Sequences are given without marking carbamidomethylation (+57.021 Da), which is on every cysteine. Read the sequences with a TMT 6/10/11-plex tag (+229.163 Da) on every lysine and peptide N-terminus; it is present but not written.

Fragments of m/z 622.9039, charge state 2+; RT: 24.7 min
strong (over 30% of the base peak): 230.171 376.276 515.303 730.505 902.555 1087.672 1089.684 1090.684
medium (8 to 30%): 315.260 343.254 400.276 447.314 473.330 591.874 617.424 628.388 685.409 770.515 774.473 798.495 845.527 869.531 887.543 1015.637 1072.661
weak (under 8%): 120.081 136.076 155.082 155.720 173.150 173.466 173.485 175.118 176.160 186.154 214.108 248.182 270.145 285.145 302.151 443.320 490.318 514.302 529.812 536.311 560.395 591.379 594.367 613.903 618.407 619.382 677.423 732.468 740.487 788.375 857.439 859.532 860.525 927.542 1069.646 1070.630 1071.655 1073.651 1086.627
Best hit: IGDLGIAK, probability 99%
Mods: only the fixed ones | Molecular formula: C51[13C]8H103N11[15N]2O15 | Monoisotopic mass: 1243.7906 Da | Precursor mass error: +2.2 ppm | Observed mass: 1243.793 Da
Marked peaks: 230.171 tag ion, 315.260 a1, 343.254 b1, 376.276 y1, 400.276 b2, 447.314 y2, 515.303 b3, 560.395 y3, 613.903 prec-18(2+), 617.424 y4, 628.388 b4, 685.409 b5, 730.505 y5, 798.495 b6, 845.527 y6, 869.531 b7, 902.555 y7

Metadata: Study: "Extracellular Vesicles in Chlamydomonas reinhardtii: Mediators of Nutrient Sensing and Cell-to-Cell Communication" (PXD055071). The sample under study is from Chlamydomonas reinhardtii. Experimental condition: material: extracellular vesicles from culture medium. Proteolytic enzyme: trypsin. The instrument in this experiment was Orbitrap Fusion; ions were fragmented by HCD.